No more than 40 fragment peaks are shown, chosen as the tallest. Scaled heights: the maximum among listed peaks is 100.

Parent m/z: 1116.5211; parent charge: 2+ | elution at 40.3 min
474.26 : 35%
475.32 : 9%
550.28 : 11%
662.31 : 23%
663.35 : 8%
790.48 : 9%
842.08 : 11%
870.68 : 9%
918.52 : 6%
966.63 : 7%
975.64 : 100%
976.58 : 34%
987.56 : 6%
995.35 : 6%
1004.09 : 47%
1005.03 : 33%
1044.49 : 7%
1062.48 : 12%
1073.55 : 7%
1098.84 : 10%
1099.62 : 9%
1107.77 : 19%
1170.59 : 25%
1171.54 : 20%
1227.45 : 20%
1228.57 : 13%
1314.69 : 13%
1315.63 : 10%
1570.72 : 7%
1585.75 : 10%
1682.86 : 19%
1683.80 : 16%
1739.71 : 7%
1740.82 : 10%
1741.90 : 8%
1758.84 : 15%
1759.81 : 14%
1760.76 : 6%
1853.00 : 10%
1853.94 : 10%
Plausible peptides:
1. GPAGPP(+15.99)GPP(+15.99)GTSGPP(+15.99)GLQGMP(+15.99)GER, 70%
Precursor neutral mass: 2231.028 Da
Peak annotations:
y4: 474.26
b7: 550.28
y6: 662.31
y6 isotope: 663.35
y7: 790.48
y17^2+: 842.08
y18^2+: 870.68
b11: 918.52
y20-18^2+: 966.63
y20^2+: 975.64
b12-18: 987.56
y21^2+: 1004.09
b13-18: 1044.49
b13: 1062.48
y10: 1073.55
parent-18^2+: 1107.77
y11: 1170.59
y11 isotope: 1171.54
y12: 1227.45
y12 isotope: 1228.57
y13: 1314.69
y13 isotope: 1315.63
b18: 1570.72
y16: 1585.75
y17: 1682.86
y17 isotope: 1683.80
y18: 1739.71
b20-18: 1740.82
b20: 1758.84
b20 isotope: 1759.81
y19: 1853.00
y19 isotope: 1853.94

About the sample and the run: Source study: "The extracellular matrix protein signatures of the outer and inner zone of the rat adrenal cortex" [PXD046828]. Sample species: Rattus norvegicus. The study compares the extracellular matrix proteome of the outer fraction (capsule, subcapsular cells and zona glomerulosa) and the inner fraction (zona fasciculata/reticularis) of the rat adrenal cortex after decellularization. Samples from male and female rats (three pooled samples per sex and fraction, five animals each) were also compared by sex using label-free quantification. Recorded for this sample: strain: Sprague-Dawley; extract: decellularized extracellular matrix; sex: female. Proteolysis: trypsin. MS2 spectra: CID, acquired on LTQ Orbitrap Velos. Expect fragment mass errors of up to 0.5 m/z.